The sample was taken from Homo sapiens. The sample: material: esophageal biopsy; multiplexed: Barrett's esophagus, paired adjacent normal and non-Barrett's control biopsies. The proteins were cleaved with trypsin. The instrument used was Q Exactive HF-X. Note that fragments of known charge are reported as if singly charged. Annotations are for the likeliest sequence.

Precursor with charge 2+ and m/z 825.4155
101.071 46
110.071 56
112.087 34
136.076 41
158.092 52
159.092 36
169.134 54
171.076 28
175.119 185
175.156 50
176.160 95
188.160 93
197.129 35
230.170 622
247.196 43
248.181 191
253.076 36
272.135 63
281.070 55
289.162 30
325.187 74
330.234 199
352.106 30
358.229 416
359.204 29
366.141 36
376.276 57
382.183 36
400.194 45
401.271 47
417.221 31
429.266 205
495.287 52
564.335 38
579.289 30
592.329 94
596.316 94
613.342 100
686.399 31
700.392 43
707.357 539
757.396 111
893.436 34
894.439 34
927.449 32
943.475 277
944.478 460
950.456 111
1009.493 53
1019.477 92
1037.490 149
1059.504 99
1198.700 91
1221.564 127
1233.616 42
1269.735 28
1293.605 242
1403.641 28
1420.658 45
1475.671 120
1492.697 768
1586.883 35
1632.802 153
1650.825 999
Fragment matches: 175.119 y1, 289.162 y2, 417.221 y3, 613.342 y5, 757.396 y7, 943.475 y8, 1221.564 y10, 358.229 b1, 429.266 b2, 592.329 b3, 707.357 b4, 893.436 b5, 950.456 b6, 1037.490 b7, 1233.616 b9, 158.092 y1-NH3, 272.135 y2-NH3, 400.194 y3-NH3, 596.316 y5-NH3, 1019.477 b7-H2O, 330.234 a1, 401.271 a2, 564.335 a3, 1009.493 a7, 325.187 int(PVQ), 101.071 imm. Q, 112.087 imm. R-NH3, 136.076 imm. Y, 159.092 imm. W, 230.170 intact tag, 894.439 b5 M+1
First choice: (tmt)-QAYDWGSPVQNR [99%]
Elemental formula: C70[13C]4H109N20[15N]O22
Calculated mass: 1648.8161 Da
Mass error: +0.2 ppm
Share of listed intensity explained: 49%
Bonds covered: 10 of 11
Protein: Gastric triacylglycerol lipase (LIPF, P07098)
Protein positions: 304-315
Species: Homo sapiens
Measured neutral mass: 1648.816 Da
Termini: one end was not made by the enzyme
Residues the ladder does not order: P8-V9